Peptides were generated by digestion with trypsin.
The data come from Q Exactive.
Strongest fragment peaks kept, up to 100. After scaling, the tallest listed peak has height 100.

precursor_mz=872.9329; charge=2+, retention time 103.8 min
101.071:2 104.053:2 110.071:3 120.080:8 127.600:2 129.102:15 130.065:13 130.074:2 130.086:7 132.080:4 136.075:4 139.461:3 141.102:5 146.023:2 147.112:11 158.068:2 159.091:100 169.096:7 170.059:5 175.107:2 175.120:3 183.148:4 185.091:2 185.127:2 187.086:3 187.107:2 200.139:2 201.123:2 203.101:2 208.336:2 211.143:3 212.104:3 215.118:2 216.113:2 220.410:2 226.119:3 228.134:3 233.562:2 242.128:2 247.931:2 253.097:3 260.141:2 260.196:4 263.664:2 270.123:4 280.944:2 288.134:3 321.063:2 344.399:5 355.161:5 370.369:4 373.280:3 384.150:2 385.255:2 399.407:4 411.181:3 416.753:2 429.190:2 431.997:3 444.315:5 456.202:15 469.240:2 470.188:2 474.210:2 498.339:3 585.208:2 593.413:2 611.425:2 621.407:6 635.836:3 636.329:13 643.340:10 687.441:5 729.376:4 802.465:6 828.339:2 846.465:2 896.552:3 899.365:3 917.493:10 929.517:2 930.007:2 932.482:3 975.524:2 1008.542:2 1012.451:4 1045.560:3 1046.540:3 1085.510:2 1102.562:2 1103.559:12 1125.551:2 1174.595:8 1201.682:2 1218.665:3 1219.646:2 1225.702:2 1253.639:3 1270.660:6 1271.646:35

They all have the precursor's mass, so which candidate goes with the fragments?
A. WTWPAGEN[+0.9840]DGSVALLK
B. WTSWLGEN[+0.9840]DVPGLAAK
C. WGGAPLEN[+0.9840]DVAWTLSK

Candidate A.

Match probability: 99%
Peak assignments:
* 147.112 = y1
* 260.196 = y2
* 373.280 = y3
* 444.315 = y4
* 687.441 = y7
* 802.465 = y8
* 917.493 = y9
* 1046.540 = y10
* 1103.559 = y11
* 1174.595 = y12
* 1271.646 = y13
* 636.329 = y13(2+)
* 729.376 = y14(2+)
* 288.134 = b2
* 474.210 = b3
* 129.102 = y1-H2O
* 130.086 = y1-NH3
* 1253.639 = y13-H2O
* 270.123 = b2-H2O
* 456.202 = b3-H2O
* 260.141 = a2
* 141.102 = internal-PA-CO
* 169.096 = internal-PA
* 185.127 = internal-AL
* 187.107 = internal-SV
* 226.119 = internal-PAG
* 355.161 = internal-PAGE
* 470.188 = internal-PAGEN[+0.9840]
* 159.091 = immonium W